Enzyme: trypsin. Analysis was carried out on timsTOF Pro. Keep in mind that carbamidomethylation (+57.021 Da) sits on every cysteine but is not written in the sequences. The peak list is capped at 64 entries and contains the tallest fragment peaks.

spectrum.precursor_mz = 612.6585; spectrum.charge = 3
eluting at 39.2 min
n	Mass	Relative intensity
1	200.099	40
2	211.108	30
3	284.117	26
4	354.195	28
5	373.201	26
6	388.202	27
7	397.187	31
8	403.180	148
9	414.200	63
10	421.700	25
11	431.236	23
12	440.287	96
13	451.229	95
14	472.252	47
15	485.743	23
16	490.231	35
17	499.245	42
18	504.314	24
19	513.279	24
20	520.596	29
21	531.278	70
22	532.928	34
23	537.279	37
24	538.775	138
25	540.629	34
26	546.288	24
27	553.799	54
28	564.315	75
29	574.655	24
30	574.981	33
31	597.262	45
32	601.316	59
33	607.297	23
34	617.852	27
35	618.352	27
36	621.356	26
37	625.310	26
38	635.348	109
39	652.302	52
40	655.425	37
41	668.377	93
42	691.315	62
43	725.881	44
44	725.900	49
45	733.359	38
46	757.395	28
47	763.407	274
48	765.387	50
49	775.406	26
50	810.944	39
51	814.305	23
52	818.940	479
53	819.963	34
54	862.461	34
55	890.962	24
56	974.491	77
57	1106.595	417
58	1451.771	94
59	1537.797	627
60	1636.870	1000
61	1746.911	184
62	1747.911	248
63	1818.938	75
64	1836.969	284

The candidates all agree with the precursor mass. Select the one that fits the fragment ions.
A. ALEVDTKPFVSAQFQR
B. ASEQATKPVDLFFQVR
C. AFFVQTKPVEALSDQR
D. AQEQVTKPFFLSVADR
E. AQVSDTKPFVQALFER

Candidate E: AQVSDTKPFVQALFER.

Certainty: 0.99
Matched peaks: y14 = 1636.870; y13 = 1537.797; y14²⁺ = 818.940; y9 = 1106.595; y6 = 763.407; y15-NH3 = 1747.911; y15-H2O = 1746.911; int VSDT = 403.180; y5 = 635.348; y3 = 451.229; y11²⁺ = 668.377; b9 = 974.491; y4 = 564.315; b11²⁺ = 601.316; y9²⁺ = 553.799; int PFVQ = 472.252; y12²⁺ = 725.881; b2 = 200.099; b10²⁺ = 537.279; y7 = 862.461; y10²⁺ = 617.852; y10²⁺ iso1 = 618.352; y6-H2O²⁺ = 373.201